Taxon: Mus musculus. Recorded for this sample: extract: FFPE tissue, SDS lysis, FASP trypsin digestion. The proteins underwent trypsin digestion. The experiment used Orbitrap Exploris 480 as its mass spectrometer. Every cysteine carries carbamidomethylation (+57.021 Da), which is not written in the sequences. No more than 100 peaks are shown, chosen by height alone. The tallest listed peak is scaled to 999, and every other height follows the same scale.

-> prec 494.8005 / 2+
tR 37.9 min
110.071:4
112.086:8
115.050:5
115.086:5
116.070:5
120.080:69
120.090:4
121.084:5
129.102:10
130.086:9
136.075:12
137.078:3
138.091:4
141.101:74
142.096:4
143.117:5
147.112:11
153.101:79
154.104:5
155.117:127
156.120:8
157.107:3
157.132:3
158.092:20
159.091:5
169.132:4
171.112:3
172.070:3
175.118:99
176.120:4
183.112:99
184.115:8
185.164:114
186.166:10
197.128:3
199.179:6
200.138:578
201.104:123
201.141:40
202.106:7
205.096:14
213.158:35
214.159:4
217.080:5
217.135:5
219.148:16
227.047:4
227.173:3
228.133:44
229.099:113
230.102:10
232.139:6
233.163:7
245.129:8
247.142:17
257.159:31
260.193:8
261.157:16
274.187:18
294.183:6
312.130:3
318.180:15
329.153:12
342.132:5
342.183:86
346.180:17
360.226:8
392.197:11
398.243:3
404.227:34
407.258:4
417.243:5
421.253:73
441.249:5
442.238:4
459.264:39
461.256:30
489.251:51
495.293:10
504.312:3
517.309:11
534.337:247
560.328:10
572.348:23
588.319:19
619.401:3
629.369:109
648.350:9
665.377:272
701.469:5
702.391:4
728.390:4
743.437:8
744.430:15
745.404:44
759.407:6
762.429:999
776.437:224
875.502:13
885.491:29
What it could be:
1) LVFGLLNGR 0.99
Mods: none | Calculated monoisotopic mass: 987.5866 Da | Mass error: -0.1 ppm | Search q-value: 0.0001 | Observed mass: 987.586 Da | Order not fixed by the main ion series: none
Interpreted peaks: 175.12 y1, 232.14 y2, 346.18 y3, 459.26 y4, 572.35 y5, 629.37 y6, 776.44 y7, 875.50 y8, 213.16 b2, 360.23 b3, 417.24 b4, 157.11 y1-18, 158.09 y1-17, 329.15 y3-17, 442.24 y4-17, 759.41 y7-17, 185.16 a2, 112.09 imm. R-17, 120.08 imm. F, 121.08 imm. F+i, 176.12 y1+i, 186.17 a2+i, 214.16 b2+i